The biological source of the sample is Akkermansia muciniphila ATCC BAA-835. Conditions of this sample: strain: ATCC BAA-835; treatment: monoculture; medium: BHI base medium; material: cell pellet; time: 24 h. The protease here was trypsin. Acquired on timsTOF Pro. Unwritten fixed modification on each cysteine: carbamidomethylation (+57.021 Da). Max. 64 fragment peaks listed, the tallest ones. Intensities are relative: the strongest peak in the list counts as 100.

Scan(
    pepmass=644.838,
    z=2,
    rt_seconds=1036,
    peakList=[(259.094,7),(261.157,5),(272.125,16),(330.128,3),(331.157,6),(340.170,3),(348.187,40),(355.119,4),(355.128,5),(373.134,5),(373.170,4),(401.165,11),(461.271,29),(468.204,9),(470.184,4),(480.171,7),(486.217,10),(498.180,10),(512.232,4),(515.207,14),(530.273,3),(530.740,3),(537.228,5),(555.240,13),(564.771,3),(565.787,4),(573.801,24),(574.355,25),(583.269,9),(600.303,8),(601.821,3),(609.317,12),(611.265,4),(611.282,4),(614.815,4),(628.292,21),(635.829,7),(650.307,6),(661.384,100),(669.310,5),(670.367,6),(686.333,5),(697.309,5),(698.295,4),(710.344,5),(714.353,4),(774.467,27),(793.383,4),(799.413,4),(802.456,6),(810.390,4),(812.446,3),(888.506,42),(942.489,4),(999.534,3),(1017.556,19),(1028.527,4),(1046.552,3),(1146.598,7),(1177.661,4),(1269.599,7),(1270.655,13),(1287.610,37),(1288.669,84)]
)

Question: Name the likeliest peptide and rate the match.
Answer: AAEENLSLISNK
Posterior probability: 99%

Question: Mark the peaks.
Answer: 259.094: internal EE | 261.157: y2 | 272.125: b3 | 330.128: internal AEE | 331.157: y3-NH3 | 348.187: y3 | 373.134: internal EEN | 373.170: a4 | 401.165: b4 | 461.271: y4 | 486.217: internal EENL | 498.180: b5-NH3 | 515.207: b5 | 573.801: y10++ | 574.355: y5 | 609.317: y11++ | 611.265: b6-NH3 | 628.292: b6 | 635.829: p-H2O++ | 661.384: y6 | 697.309: b7-H2O | 698.295: b7-NH3 | 774.467: y7 | 810.390: b8-H2O | 888.506: y8 | 999.534: y9-H2O | 1017.556: y9 | 1028.527: b10 | 1146.598: y10 | 1288.669: p

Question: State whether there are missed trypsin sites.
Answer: No.

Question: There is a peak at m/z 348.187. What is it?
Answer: Ion y3 is the peak at m/z 348.187: the last 3 residues (SNK), charge 1+.

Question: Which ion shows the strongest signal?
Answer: Ion y6 is the peak at m/z 661.384: the last 6 residues (SLISNK), charge 1+.

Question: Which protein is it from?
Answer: Uncharacterized protein (Amuc_1230, B2URH0), residues 66 to 77.